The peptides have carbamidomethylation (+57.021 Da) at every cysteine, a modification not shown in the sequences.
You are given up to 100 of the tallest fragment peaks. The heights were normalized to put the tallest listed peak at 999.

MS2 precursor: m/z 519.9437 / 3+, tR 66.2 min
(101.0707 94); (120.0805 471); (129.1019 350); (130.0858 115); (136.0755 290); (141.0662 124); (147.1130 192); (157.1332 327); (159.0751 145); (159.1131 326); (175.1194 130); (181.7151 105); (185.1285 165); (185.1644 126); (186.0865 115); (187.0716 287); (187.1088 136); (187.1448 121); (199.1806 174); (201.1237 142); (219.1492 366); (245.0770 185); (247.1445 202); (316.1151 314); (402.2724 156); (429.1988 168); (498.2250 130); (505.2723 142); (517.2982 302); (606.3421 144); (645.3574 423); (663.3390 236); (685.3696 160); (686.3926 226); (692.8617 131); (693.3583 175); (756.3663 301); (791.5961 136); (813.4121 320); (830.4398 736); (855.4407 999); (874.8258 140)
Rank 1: ADELLSVGQQDAALK - confident
Backbone bonds with an ion: 8 of 14
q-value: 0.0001
From protein: Eukaryotic initiation factor-3 subunit 10, putative (TGME49_201680, S8GP08)
Organism: Toxoplasma gondii
Precursor neutral mass: 1556.809 Da
Fragment matches:
101.0707	imm. Q
129.1019	y1-18
130.0858	y1-17
147.1130	y1
159.0751	a2
187.0716	b2
316.1151	b3
402.2724	y4
429.1988	b4
517.2982	y5
645.3574	y6
813.4121	y8-17
830.4398	y8

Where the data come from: The sample originates from Toxoplasma gondii ME49. Recorded for this sample: strain: ME49; extract: in-gel tryptic digest. Digest: trypsin. Measurements were performed with Orbitrap Eclipse as the instrument.